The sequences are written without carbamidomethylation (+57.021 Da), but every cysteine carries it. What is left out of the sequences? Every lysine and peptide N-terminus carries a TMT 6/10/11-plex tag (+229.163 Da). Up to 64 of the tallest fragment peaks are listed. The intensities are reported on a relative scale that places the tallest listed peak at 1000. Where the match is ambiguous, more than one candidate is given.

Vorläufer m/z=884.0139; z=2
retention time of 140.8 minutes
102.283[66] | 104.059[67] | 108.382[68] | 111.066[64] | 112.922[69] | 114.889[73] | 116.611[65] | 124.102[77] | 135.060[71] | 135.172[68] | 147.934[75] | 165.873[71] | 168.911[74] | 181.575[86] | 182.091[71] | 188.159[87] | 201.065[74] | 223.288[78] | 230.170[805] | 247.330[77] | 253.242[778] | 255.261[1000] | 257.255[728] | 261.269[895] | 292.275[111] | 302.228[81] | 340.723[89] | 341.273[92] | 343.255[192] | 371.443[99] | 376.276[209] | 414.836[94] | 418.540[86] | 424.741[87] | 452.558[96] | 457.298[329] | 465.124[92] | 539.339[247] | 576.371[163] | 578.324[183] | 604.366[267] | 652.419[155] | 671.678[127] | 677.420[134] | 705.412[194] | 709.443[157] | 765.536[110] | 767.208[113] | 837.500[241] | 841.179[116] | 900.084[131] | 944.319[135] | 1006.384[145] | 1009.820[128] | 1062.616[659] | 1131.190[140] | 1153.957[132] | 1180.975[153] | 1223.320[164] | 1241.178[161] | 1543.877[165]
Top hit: INFTPQGAGIYK
Confidence in the match: 99%
Lower-ranked matches: none
Modifications: only the fixed ones; Molecular formula: C77[13C]8H133N17[15N]2O21; Calculated monoisotopic mass: 1766.0133 Da; Precursor error: -0.0 ppm; Source protein: Filamin (MGAL_10B000650, A0A8B6DL76); Taxon: Mytilus galloprovincialis; Precursor neutral mass: 1766.013 Da
Ions assigned: 376.276 (y1); 539.339 (y2); 652.419 (y3); 709.443 (y4); 837.500 (y6); 1062.616 (y8); 343.255 (b1); 457.298 (b2); 604.366 (b3); 705.412 (b4); 576.371 (a3); 677.420 (a4); 230.170 (whole tag)

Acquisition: Derived from Mytilus galloprovincialis. Sample conditions: run type: fraction series; material: gills; mixed conditions: control, solvent control (acetone) and TDCPP 10 µg/L at 7 and 28 days; extract: high pH reversed-phase peptide fraction; fraction: fraction 7. The proteins had been digested by trypsin. The peptides were measured on LTQ Orbitrap Elite.